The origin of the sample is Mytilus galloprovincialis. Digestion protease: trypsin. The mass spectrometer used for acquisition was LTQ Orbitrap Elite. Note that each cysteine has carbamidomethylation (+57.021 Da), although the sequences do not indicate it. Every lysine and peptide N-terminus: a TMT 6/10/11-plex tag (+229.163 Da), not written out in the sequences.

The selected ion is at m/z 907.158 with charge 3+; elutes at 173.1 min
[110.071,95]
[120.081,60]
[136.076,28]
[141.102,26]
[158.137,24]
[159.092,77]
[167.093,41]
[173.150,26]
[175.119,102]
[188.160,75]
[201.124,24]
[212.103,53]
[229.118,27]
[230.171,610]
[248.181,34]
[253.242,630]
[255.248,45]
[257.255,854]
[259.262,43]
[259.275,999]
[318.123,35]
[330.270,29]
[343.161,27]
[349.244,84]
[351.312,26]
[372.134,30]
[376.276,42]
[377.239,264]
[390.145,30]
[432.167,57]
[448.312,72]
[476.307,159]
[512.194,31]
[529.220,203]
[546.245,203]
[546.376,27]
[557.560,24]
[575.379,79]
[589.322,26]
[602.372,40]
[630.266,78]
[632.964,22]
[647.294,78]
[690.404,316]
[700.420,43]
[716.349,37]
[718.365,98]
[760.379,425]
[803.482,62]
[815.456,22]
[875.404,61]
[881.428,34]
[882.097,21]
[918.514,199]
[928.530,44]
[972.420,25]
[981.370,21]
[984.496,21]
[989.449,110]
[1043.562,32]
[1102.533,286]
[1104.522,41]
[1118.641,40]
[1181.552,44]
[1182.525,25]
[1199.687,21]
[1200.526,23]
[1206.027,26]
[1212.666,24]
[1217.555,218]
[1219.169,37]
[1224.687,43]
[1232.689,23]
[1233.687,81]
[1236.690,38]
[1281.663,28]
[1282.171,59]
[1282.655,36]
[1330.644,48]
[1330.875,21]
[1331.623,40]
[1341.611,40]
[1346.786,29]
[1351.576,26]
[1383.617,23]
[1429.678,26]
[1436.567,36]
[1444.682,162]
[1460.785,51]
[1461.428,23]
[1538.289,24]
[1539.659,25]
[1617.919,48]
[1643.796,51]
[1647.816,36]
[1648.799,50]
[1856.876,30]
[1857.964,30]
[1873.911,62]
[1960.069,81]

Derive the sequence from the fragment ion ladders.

At charge 3+, a precursor m/z of 907.158 gives a neutral mass of 2718.452 Da.

y series, read from the C-terminus, beginning at water plus a proton (19.018):
y1 175.119: +156.101 = R
y 546.245: +371.126 = a stretch that the mass alone does not identify
y 647.294: +101.049 = T
y 760.379: +113.085 = L/I
y 875.404: +115.025 = D
y 989.449: +114.045 = N
y 1102.533: +113.084 = L/I
y 1217.555: +115.022 = D
y 1330.644: +113.089 = L/I
y 1444.682: +114.038 = N
Mass difference, last y ion to MH+: 1274.78 = a stretch that the mass alone does not identify

b series, read from the N-terminus, beginning at a proton (1.007):
b1 377.239: +376.232 = F with the terminal +229.16
b2 476.307: +99.068 = V
b3 575.379: +99.072 = V
b4 690.404: +115.025 = D
b5 803.482: +113.078 = L/I
b6 918.514: +115.032 = D
b 1617.919: +699.405 = a stretch that the mass alone does not identify
b 1960.069: +342.150 = a stretch that the mass alone does not identify

Across the two ladders, b 918.514 to the complement of y 1444.682: 357.27 = K(+229.16)

Reading, N- to C-terminus: FVVDLDKNLDLNDLT{371.126}R (unresolved stretches are given as masses). L is written for L/I.

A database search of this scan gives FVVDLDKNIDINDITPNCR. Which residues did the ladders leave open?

371.126 = PNC[+57.0215] (calculated 371.126)
The whole peptide comes to 2718.442 Da, against 2718.452 measured.

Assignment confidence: 99%
Labelled peaks: 175.119 = y(1); 546.245 = y(4); 647.294 = y(5); 760.379 = y(6); 875.404 = y(7); 989.449 = y(8); 1102.533 = y(9); 1217.555 = y(10); 1330.644 = y(11); 1444.682 = y(12); 377.239 = b(1); 476.307 = b(2); 575.379 = b(3); 690.404 = b(4); 803.482 = b(5); 918.514 = b(6); 1617.919 = b(10); 1960.069 = b(13); 318.123 = y(2)-NH3; 432.167 = y(3)-NH3; 529.220 = y(4)-NH3; 630.266 = y(5)-NH3; 972.420 = y(8)-NH3; 1200.526 = y(10)-NH3; 349.244 = a(1); 448.312 = a(2); 343.161 = int(NID); 372.134 = int(PNC); 700.420 = int(LDKN); 120.081 = immonium F; 230.171 = whole tag